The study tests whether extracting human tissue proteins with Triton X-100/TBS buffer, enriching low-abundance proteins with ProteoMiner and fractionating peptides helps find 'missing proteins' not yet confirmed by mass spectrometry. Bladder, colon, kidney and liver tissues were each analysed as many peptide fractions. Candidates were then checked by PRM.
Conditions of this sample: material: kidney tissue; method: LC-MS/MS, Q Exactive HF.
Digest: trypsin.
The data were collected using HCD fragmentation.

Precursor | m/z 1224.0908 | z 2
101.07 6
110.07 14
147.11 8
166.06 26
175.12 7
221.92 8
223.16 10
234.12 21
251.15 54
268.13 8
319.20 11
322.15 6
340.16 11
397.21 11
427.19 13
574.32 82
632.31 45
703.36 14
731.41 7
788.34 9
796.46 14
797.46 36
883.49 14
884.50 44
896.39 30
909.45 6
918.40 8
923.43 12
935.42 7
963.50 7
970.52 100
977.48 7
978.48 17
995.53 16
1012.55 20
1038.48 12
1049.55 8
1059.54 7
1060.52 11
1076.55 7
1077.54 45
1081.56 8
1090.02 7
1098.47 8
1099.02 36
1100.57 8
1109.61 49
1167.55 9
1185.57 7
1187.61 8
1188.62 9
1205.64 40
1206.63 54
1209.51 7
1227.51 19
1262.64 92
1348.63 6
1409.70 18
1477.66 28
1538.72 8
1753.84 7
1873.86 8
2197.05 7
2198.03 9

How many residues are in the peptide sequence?
The peptide has 23 residues.

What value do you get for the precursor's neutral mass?
2446.167 Da [(m/z − 1.00728) × 2].

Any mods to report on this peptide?
No modification to report.

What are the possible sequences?
1) IHPSTSASQEFYEPGLEPSATAK (0.99)

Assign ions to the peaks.
mz,ion
101.07,Imm-Q
110.07,Imm-H
147.11,y1
223.16,a2
251.15,b2
319.20,y3
322.15,internal HPS
397.21,internal EPGL
574.32,y6
703.36,y7
909.45,b9
970.52,y10
1038.48,b10
1081.56,y11-H2O
1090.02,y21-H2O++
1099.02,y21++
1167.55,y22++
1262.64,y12
1348.63,b12
1409.70,y13
1477.66,b13
1538.72,y14
1753.84,y16
1873.86,b17
2197.05,y21